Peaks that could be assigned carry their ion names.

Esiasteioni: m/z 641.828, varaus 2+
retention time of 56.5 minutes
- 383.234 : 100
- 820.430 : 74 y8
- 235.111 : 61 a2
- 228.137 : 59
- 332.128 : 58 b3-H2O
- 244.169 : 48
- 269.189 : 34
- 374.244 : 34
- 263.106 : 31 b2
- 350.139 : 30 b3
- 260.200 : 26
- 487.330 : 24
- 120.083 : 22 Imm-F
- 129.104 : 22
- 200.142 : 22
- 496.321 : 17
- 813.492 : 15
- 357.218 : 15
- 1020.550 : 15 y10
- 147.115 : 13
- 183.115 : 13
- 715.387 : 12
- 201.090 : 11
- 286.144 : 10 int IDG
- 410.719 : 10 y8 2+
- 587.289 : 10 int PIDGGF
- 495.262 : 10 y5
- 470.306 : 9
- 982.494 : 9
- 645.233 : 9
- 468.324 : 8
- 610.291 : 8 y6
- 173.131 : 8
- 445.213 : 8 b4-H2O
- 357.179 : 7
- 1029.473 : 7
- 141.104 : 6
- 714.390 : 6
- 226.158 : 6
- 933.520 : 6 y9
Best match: DFSLPIDGGFKS
Match confidence: high, 90%
Mods: none
Elemental formula: C59H87N13O19
Intensity explained: 40%
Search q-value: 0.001
Residues whose order the peaks leave open: D1-F2, P5-I6, G8-S12

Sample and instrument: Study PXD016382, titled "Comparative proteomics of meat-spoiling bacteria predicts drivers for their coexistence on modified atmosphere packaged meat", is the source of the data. The sample: material: bacterial cells; medium: meat simulation medium; time: exponential growth phase. The digest was prepared with trypsin. Fragmentation by HCD; spectra measured on Q Exactive HF-X.